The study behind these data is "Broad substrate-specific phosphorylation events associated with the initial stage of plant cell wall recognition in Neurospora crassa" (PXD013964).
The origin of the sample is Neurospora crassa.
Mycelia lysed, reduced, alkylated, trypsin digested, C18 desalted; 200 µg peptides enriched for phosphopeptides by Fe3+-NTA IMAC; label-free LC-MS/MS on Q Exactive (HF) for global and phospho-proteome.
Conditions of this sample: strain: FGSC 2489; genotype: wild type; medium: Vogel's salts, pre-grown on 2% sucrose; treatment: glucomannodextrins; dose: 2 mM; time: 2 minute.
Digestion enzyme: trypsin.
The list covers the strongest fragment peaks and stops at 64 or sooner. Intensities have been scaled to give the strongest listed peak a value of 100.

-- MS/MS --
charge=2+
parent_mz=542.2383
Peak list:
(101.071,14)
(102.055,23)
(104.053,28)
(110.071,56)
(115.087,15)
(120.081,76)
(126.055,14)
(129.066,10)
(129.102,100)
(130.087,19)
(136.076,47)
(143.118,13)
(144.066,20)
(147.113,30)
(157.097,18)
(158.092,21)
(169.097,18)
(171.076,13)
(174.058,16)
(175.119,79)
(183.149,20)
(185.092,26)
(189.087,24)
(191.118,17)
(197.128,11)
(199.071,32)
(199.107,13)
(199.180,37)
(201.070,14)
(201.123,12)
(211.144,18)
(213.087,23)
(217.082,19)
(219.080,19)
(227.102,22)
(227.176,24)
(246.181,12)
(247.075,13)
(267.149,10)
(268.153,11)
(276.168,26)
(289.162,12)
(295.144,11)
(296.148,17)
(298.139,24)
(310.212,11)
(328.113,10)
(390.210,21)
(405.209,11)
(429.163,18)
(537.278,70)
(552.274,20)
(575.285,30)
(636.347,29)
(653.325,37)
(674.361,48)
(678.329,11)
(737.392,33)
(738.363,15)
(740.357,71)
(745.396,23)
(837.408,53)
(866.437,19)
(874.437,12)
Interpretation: MDPSTFETR
How sure: 90%
Not ruled out: -
Mods: none
Monoisotopic mass: 1082.4703 Da
Cleavages seen: 7 of 8
Measured neutral mass: 1082.462 Da
Identified fragments:
102.055	imm E
104.053	imm M
120.081	imm F
158.092	y1-NH3
175.119	y1
219.080	a2
247.075	b2
276.168	y2
405.209	y3
552.274	y4
653.325	y5
740.357	y6
837.408	y7